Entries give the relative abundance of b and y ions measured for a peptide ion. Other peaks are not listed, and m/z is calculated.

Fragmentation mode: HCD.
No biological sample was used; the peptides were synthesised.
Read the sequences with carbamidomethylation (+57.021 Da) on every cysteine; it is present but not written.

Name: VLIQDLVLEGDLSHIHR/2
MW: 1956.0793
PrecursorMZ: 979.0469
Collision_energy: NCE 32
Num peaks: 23
175.12 26 y1
213.16 52 b2
312.18 23 y2
326.24 14 b3
425.26 9 y3
454.30 6 b4
562.32 12 y4
569.33 34 b5
649.35 14 y5
682.41 14 b6
694.89 6 y12++
762.44 33 y6
781.48 10 b7
816.43 8 y14++
872.97 6 y15++
877.46 9 y7
934.49 68 y8
1063.53 52 y9
1176.61 100 y10
1275.68 57 y11
1388.76 19 y12
1503.79 25 y13
1631.85 12 y14

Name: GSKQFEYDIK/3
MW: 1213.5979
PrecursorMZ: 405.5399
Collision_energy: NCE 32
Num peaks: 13
137.08 2 b3++
145.06 8 b2
147.11 85 y1
260.20 100 y2
273.16 31 b3
375.22 23 y3
401.21 26 b4
538.29 50 y4
548.28 14 b5
667.33 13 y5
677.33 5 b6
814.40 3 y6
942.46 3 y7

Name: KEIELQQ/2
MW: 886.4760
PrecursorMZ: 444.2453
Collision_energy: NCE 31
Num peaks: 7
147.08 100 y1
258.14 17 b2
275.14 5 y2
371.23 29 b3
500.27 38 b4
613.36 44 b5
741.41 16 b6

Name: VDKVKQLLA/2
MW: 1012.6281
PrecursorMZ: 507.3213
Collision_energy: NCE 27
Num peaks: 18
203.14 42 y2
215.10 26 b2
316.22 3 y3
343.20 14 b3
349.71 4 b6++
400.27 55 y7++
406.26 26 b7++
442.27 25 b4
444.28 8 y4
457.79 50 y8++
462.80 100 b8++
570.36 7 b5
572.38 37 y5
671.45 33 y6
698.42 13 b6
799.54 25 y7
811.50 54 b7
914.57 14 y8

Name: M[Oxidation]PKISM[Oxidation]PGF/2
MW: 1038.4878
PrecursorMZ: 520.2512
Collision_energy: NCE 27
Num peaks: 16
166.09 10 y1
223.11 2 y2
245.10 4 b2
320.16 100 y3
360.67 17 b6++
373.19 2 b3
409.20 9 b7++
437.71 44 b8++
467.20 3 y4
486.27 5 b4
573.31 5 b5
667.31 1 y6
720.34 77 b6
795.41 2 y7
874.42 11 b8
892.46 6 y8

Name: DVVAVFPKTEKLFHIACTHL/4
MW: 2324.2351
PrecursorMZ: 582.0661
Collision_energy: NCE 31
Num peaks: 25
132.10 4 y1
215.10 31 b2
269.16 3 y2
314.17 7 b3
385.21 3 b4
426.21 5 y7++
499.75 2 y8++
530.24 2 y4
533.29 1 y13+++
556.29 2 y9++
565.64 15 y14+++
601.28 6 y5
614.66 23 y15+++
620.34 2 y10++
647.69 17 y16+++
671.36 56 y17+++
704.39 100 y18+++
714.36 4 y6
735.38 2 y12++
799.43 2 y13++
806.45 1 b14++
847.96 16 y14++
851.42 2 y7
921.49 4 y15++
971.02 2 y16++

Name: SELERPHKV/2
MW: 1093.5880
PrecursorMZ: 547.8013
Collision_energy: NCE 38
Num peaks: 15
217.08 100 b2
246.18 45 y2
330.17 8 b3
383.24 5 y3
439.76 11 y7++
480.29 13 y4
489.26 28 b8++
504.29 7 y8++
615.31 32 b5
636.39 17 y5
712.36 9 b6
765.44 44 y6
849.42 57 b7
878.52 72 y7
1007.56 9 y8

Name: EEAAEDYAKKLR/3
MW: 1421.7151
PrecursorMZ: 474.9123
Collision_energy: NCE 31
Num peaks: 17
175.12 24 y1
259.09 9 b2
272.70 3 y4++
288.20 7 y2
308.22 4 y5++
389.75 28 y6++
416.30 15 y3
447.26 42 y7++
511.79 71 y8++
544.39 12 y4
547.30 100 y9++
582.82 89 y10++
615.43 14 y5
647.34 9 y11++
778.49 10 y6
893.52 9 y7
1022.56 5 y8

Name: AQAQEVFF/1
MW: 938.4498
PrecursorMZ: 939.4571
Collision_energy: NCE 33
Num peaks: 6
200.10 100 b2
271.14 30 b3
313.15 11 y2
399.20 17 b4
528.24 37 b5
627.31 14 b6

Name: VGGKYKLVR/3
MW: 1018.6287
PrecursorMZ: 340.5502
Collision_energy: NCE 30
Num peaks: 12
157.10 3 b2
175.12 16 y1
274.19 9 y2
339.72 2 y5++
387.27 26 y3
403.77 10 y6++
423.27 5 b8++
432.28 13 y7++
460.79 100 y8++
515.37 42 y4
678.43 72 y5
806.52 2 y6

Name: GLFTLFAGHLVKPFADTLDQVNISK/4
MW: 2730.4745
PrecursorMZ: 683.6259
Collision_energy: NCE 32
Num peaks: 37
147.11 21 y1
171.11 49 b2
234.14 60 y2
318.18 14 b3
347.23 15 y3
402.22 6 y7++
419.23 10 b4
461.27 46 y4
560.34 33 y5
661.36 7 y18+++
685.04 6 y19+++
688.40 25 y6
724.38 21 y13++
734.06 22 y20+++
771.76 22 y21+++
788.42 17 y14++
800.46 4 b15++
803.43 100 y7
805.44 38 y22+++
837.96 4 y15++
854.46 40 y23+++
894.50 8 y16++
908.49 7 b17++
916.51 21 y8
944.50 4 b9
963.03 8 y17++
991.54 15 y18++
1017.56 17 y9
1027.06 18 y19++
1057.58 4 b10
1086.58 4 b20++
1100.59 19 y20++
1132.58 14 y10
1156.65 11 b11
1157.13 6 y21++
1203.62 15 y11
1447.74 21 y13